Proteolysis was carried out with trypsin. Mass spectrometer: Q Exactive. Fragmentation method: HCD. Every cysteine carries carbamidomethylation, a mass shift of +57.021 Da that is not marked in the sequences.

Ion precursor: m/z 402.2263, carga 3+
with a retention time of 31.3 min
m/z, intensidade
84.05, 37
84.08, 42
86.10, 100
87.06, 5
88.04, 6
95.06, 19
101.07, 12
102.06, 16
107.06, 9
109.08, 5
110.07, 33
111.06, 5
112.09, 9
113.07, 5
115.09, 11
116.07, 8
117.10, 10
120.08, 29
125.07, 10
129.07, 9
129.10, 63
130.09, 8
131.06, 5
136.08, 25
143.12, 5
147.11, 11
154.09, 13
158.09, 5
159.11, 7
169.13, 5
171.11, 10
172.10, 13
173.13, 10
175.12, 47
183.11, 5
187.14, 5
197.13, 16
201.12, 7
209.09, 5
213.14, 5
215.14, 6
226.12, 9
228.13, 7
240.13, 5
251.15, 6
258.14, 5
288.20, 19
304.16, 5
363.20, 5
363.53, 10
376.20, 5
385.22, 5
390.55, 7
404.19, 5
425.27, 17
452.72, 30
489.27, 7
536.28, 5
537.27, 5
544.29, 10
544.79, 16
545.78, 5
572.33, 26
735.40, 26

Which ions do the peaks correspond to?
175.12  y1
288.20  y2
425.27  y3
213.14  y3^2
572.33  y4
735.40  y5
489.27  y7^2
228.13  b2
158.09  y1-17
544.79  y8-17^2
251.15  internal-HI
84.05  imm(Q-17)
84.08  imm(K-17)
86.10  imm(L/I)
87.06  imm(N)
101.07  imm(Q)
110.07  imm(H)
112.09  imm(R-17)
120.08  imm(F)
136.08  imm(Y)

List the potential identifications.
VQNKYFHIR
P(correct): 0.99
Other contenders: none

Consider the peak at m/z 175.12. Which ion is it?
The ion observed at m/z 175.12 is y1. It represents the last residue (R), charge 1+.

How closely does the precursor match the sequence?
By calculation the m/z is 402.2244, which means an error of +4.8 ppm.

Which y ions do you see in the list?
y1, y2, y3, y4, y5 and y7.

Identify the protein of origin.
Actin-binding LIM protein 2 (Ablim2, Q8BL65, Mus musculus), residues 38 to 46.